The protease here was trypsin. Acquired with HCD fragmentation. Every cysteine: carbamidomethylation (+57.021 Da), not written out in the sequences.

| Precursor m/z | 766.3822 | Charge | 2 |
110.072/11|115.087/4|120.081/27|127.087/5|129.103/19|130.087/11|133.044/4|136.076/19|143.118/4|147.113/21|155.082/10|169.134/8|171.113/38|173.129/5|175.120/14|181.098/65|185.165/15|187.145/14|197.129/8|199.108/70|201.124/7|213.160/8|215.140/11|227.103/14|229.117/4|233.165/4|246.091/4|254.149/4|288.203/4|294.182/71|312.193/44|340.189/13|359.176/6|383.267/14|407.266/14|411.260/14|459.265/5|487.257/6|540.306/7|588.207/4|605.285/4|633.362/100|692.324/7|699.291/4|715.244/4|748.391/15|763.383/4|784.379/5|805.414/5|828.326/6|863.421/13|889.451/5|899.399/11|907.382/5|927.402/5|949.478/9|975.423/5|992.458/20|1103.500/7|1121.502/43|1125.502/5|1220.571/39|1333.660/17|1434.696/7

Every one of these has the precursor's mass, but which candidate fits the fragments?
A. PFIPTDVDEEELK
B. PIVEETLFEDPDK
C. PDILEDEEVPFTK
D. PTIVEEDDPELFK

The peptide is PTIVEEDDPELFK (D).

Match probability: 99%
Fragment matches: y1 (147.113); y2 (294.182); y3 (407.266); y5 (633.362); y6 (748.391); y7 (863.421); y8 (992.458); y9 (1121.502); y10 (1220.571); y11 (1333.660); y12 (1434.696); b2 (199.108); b3 (312.193); b4 (411.260); b5 (540.306); b7 (784.379); b8 (899.399); b10 (1125.502); y1-H2O (129.103); y1-NH3 (130.087); y8-NH3 (975.423); y9-H2O (1103.500); b2-H2O (181.098); a2 (171.113); a4 (383.267); internal IV-CO (185.165); internal TI-CO (187.145); internal TI-H2O (197.129); internal VE-CO (201.124); internal IV (213.160); internal TI (215.140); internal PE (227.103); internal VE (229.117); internal PEL (340.189); internal PELF (487.257); Imm-F (120.081)